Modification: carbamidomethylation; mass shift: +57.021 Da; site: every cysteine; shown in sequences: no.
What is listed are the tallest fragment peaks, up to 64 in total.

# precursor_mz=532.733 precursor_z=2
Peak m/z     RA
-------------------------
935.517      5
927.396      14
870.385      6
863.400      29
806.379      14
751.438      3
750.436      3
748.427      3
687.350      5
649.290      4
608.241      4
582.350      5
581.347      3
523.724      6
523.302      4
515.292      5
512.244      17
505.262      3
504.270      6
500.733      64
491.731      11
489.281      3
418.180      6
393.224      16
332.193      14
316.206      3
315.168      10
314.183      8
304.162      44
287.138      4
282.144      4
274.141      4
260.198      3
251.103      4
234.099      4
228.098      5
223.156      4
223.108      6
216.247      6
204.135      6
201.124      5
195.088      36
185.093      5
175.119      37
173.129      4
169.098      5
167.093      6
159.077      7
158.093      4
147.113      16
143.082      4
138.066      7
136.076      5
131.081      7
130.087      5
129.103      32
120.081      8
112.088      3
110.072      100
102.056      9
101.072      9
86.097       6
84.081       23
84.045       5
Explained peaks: y1 (175.119), y3 (393.224), y8 (870.385), y9 (927.396), b2 (195.088), y1-NH3 (158.093), y8-CH4SO (806.379), y9-CH4SO (863.400), b3-H2O (234.099), b7-CH4SO (608.241), a2 (167.093), precursor-CH4SO 2+ (500.733), precursor-H2O 2+ (523.724), immonium H (110.072), immonium R-NH3 (112.088), immonium F (120.081)
Leading candidate: HGGGTM(+15.99)DAFR
Est. probability: 90%
Modifications: oxidation on M6
Molecular formula: C43H65N15O15S
Monoisotopic mass: 1063.4505 Da
Intensity explained: 49%
Backbone bonds with an ion: 4 of 9
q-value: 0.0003
Protein: Mitochondrial carrier protein (Esi_0132_0023, D8LEK6)
Protein positions: 54-63
Residues the ladder does not order: G3-D7, A8-F9

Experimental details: organism=Ectocarpus siliculosus. Sample details: strain: Ec32; material: histones from isolated nuclei; extract: acid-extracted histones, SDS-PAGE gel band, protease digest. The digesting enzyme was trypsin. Peptides were fragmented with HCD and the spectra were recorded on Q Exactive HF-X.